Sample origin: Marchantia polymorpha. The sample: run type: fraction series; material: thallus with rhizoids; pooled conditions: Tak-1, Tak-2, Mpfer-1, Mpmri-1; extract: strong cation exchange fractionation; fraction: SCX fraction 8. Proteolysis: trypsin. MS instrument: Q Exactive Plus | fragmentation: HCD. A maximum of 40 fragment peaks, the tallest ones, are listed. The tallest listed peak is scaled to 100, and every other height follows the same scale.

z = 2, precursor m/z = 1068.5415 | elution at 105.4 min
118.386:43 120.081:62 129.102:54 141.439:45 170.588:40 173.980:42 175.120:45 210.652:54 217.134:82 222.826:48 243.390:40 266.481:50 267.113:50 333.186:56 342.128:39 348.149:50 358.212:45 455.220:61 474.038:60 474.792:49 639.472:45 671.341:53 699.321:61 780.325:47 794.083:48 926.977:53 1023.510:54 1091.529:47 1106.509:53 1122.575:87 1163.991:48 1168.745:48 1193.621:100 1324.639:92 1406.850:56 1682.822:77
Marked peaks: 175.120 is y1+; 333.186 is y3+; 1023.510 is y9+; 1122.575 is y10+; 1193.621 is y11+; 1324.639 is y12+; 342.128 is b3+; 455.220 is b4+; 358.212 is internal LPF; 120.081 is imm F
Best hit: [Gln->pyro-Glu]-QTELPFLMAVEDVFSITGR
Reliability: 0.90
Chemical formula: C97H150N22O30S; Error: +3.5 ppm; Matched intensity: 32%; Bond coverage: 8 of 18; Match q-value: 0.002; Order not fixed by the main ion series: Q1-E3, P5-L7, E11-I16, T17-G18